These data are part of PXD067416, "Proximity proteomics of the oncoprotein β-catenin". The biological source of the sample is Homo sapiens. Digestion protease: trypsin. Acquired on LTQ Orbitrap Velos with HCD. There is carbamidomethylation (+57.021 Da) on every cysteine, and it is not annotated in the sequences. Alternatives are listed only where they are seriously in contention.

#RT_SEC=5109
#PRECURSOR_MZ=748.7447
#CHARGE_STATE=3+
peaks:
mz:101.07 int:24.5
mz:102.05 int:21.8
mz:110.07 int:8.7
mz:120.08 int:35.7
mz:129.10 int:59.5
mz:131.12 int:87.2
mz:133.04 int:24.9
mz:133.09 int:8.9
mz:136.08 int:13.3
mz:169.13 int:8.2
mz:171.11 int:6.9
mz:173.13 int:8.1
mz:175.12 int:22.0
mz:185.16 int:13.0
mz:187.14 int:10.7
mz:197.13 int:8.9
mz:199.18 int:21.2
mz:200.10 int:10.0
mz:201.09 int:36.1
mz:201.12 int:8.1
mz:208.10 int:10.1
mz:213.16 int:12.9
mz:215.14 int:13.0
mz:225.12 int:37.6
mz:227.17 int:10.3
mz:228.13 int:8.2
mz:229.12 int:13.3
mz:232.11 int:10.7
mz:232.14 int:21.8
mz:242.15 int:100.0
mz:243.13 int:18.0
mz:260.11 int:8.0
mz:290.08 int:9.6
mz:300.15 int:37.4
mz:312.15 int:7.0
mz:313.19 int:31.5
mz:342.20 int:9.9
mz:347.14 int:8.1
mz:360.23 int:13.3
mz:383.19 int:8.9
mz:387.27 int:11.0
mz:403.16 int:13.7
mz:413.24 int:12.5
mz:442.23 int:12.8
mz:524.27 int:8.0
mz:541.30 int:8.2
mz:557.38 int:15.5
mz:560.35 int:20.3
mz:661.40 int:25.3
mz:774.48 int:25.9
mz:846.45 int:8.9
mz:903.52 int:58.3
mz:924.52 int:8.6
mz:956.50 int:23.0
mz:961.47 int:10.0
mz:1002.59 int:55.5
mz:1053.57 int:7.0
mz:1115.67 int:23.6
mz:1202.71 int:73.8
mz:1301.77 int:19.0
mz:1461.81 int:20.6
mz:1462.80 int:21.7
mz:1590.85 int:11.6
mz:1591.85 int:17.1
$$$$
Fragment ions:
242.15 b2
1202.71 y11
903.52 y8
1002.59 y9
225.12 b2-NH3
300.15 int. AEV
201.09 int. AE
313.19 b3
774.48 y7
661.40 y6
133.04 Imm-C(cam)
101.07 Imm-Q
1115.67 y10
175.12 y1
232.14 y2
102.05 Imm-E
1461.81 y13
560.35 y5
1301.77 y12
243.13 int. LE
1591.85 y14 isotope
403.16 int. LEC
229.12 int. EV
360.23 y3
185.16 int. VL-CO
215.14 int. LT
213.16 int. VL
442.23 b4
413.24 int. AEVL
1590.85 y14
232.11 int. CV-CO
187.14 int. LT-CO
200.10 int. QA
342.20 int. EVL
290.08 int. EC
197.13 int. LT-H2O
541.30 b5
173.13 int. SL-CO
347.14 int. CVS
201.12 int. SL
524.27 b5-NH3
260.11 int. CV
Potential peptides:
1. LQAEVLECVSLVELTSLKGR (0.99)
Mods: only the fixed ones
Molecular formula: C97H170N26O32S
Monoisotopic mass: 2243.2195 Da
Cleavages seen: 17 of 19
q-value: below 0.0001
Source protein: Adenine phosphoribosyltransferase (APRT, P07741)
Residues: 146-165
Measured neutral mass: 2243.212 Da
Looks chimeric with: ILQDGGLQVVEKQNLSKEELIAELQDCEGLIVR, 5+, precursor 748.20. Ions: b2 227.17, y3 387.27, y5 557.38, y7 846.45, b9 924.52, y8 961.47